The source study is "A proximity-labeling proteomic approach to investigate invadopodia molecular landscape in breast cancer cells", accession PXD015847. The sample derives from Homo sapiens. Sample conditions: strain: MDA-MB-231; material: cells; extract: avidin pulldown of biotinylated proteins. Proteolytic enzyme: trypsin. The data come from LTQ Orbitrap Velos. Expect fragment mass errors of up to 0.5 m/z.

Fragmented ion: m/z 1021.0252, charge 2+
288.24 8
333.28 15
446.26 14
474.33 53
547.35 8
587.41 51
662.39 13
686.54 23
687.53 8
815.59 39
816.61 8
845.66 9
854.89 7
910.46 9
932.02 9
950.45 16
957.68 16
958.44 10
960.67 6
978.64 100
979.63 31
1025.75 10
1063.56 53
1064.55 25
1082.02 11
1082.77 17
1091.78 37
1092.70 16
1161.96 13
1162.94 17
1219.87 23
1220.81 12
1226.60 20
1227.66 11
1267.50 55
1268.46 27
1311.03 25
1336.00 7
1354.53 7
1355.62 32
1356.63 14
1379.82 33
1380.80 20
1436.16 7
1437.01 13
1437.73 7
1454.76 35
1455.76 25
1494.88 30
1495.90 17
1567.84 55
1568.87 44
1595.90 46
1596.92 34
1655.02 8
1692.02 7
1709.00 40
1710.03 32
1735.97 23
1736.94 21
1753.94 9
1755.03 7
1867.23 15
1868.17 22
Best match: (+57.02)-FQLTDC(+57.02)QIYEVLSVIR (favoured, 75%); else something unlisted (outside chance, 25%)
Peak assignments: 978.64 (y8) | 1567.84 (b12) | 474.33 (y4) | 1063.56 (b8) | 587.41 (y5) | 1595.90 (y13) | 1568.87 (b12 iso1) | 1709.00 (y14) | 815.59 (y7) | 1091.78 (y9) | 1454.76 (b11) | 1596.92 (y13 iso1) | 1379.82 (y11) | 1355.62 (b10) | 1710.03 (y14 iso1) | 979.63 (y8 iso1) | 1494.88 (y12) | 1455.76 (b11 iso1) | 1064.55 (b8 iso1) | 1219.87 (y10) | 1735.97 (b14-H2O) | 686.54 (y6) | 1380.80 (y11 iso1) | 1226.60 (b9) | 1495.90 (y12 iso1) | 950.45 (b7) | 1092.70 (y9 iso1) | 333.28 (b2) | 446.26 (b3) | 1356.63 (b10 iso1) | 662.39 (b5) | 1220.81 (y10 iso1) | 1227.66 (b9 iso1) | 1753.94 (b14) | 687.53 (y6 iso1) | 288.24 (y2) | 547.35 (b4) | 816.61 (y7 iso1) | 854.89 (y14^2+) | 1755.03 (b14 iso1) | 1692.02 (y14-NH3) | 1437.73 (b11-NH3) | 960.67 (y8-H2O)